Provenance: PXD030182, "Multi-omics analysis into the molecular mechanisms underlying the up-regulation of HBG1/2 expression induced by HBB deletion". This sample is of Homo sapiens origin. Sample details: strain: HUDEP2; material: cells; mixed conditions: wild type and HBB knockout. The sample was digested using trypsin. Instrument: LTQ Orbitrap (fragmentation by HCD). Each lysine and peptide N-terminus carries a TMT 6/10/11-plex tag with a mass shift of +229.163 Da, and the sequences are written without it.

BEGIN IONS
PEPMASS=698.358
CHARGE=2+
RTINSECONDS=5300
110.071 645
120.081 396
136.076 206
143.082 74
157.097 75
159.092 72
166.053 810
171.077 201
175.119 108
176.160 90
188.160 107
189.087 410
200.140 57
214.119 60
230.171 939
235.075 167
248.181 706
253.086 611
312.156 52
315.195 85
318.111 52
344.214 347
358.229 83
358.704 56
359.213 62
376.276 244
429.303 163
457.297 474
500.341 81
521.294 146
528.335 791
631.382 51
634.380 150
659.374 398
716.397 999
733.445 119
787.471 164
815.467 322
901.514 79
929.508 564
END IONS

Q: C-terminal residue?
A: Methionine, i.e. M.

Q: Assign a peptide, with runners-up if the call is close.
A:
#1 NLAMGVNLTSM[Oxidation] (prob. 90%)

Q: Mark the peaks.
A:
157.097: int. GV
166.053: y1
189.087: y2-CH4SO
214.119: int. VN
230.171: tag ion
235.075: y2-H2O
253.086: y2
344.214: b1
429.303: a2
457.297: b2
500.341: a3
528.335: b3
631.382: a4
659.374: b4
716.397: b5
787.471: a6
815.467: b6
901.514: a7
929.508: b7

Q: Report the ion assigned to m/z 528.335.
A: The m/z 528.335 peak is b3, meaning the first 3 residues (NLA), charge 1+.